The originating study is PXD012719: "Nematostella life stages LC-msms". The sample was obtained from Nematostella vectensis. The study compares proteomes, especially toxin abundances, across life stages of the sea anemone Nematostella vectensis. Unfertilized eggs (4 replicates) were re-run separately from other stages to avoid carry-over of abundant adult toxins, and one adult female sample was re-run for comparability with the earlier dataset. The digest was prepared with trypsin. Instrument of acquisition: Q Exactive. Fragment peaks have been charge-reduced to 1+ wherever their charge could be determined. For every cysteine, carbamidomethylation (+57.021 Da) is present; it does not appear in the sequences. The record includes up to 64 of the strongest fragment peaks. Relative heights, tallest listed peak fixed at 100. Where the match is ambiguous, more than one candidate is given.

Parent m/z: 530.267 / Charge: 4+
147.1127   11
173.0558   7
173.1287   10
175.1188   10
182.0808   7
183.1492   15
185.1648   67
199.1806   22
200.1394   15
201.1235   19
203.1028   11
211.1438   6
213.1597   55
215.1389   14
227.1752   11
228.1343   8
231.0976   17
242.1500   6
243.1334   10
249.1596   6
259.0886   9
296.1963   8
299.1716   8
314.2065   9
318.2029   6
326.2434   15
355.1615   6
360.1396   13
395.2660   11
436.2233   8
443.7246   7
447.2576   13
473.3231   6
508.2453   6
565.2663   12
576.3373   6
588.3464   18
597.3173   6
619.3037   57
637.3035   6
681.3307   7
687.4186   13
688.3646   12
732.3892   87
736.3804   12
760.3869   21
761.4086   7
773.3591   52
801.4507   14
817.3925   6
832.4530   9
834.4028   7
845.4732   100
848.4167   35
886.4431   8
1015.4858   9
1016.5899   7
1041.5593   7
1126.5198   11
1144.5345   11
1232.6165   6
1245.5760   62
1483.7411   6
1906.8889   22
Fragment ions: 147.11: y1; 183.15: a2; 211.14: b2; 360.14: internal TEE; 436.22: y4; 443.72: y8 2+; 508.25: y9 2+; 565.27: y5; 597.32: b5; 732.39: a6; 760.39: b6; 773.36: y7; 886.44: y8; 1015.49: y9; 1126.52: y10-H2O; 1144.53: y10; 1232.62: b10; 1245.58: y11
Proposed peptide: PLKEEYITEEIHAEGTMK
Confidence in the match: 0.99
Competing matches: none
Modifications: none
Chemical formula: C93H148N22O32S
Explained intensity: 32%
Backbone bonds with an ion: 11 of 17
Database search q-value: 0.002
Protein match: Cytochrome c oxidase polypeptide VIa (NEMVEDRAFT_v1g236477, A7RMA3)
Species: Nematostella vectensis
Stretches of unproven order: P1-L2, K3-E5, H12-A13, G15-M17